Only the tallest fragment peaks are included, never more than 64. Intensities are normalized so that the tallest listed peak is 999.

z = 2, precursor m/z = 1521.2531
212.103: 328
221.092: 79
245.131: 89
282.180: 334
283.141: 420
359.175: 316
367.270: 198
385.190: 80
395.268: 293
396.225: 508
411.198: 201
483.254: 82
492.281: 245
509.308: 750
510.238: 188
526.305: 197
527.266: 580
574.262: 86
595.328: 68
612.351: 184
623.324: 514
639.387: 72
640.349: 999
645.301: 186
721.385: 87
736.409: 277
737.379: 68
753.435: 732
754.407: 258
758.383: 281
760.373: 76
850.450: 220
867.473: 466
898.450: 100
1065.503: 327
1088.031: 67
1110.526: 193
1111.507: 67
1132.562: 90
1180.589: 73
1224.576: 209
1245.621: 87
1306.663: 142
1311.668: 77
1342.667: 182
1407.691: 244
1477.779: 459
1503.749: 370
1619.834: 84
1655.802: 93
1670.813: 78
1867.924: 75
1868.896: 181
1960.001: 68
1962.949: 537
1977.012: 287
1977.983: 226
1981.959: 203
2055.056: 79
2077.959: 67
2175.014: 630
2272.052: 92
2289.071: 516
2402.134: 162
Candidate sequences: {"MINPALINPDPLSDEDKLPNAQYAISMA": "90%"}
Mods: none | Elemental formula: C133H213N33O44S2 | Calculated monoisotopic mass: 3040.4886 Da | Error: +1.0 ppm | Bonds covered: 11 of 27 | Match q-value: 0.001 | Cleavage: one end was not made by the enzyme
Matched peaks:
mz,ion
221.092,y2+ +MA
1065.503,y10+
1306.663,y12+ +KL
1962.949,y18+
2077.959,y19+ +D
2175.014,y20+ +P
1088.031,y20++
2289.071,y21+ +N
2402.134,y22+ +I
245.131,b2+ +MI
359.175,b3+ +N
527.266,b5+ +PA
640.349,b6+ +L
753.435,b7+ +I
867.473,b8+ +N
1977.012,b18+
2272.052,y21-NH3+
510.238,b5-NH3+
623.324,b6-NH3+
736.409,b7-NH3+
850.450,b8-NH3+
1960.001,b18-NH3+
612.351,a6+
212.103,NP internal
282.180,PAL internal
283.141,NPA internal
395.268,PALI internal
396.225,INPA internal
411.198,PNAQ internal
509.308,PALIN internal
574.262,PNAQY internal
645.301,PNAQYA internal

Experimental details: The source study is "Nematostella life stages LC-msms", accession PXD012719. The sample derives from Nematostella vectensis. Protease for the digest: trypsin. Instrument: Q Exactive; fragmentation: HCD.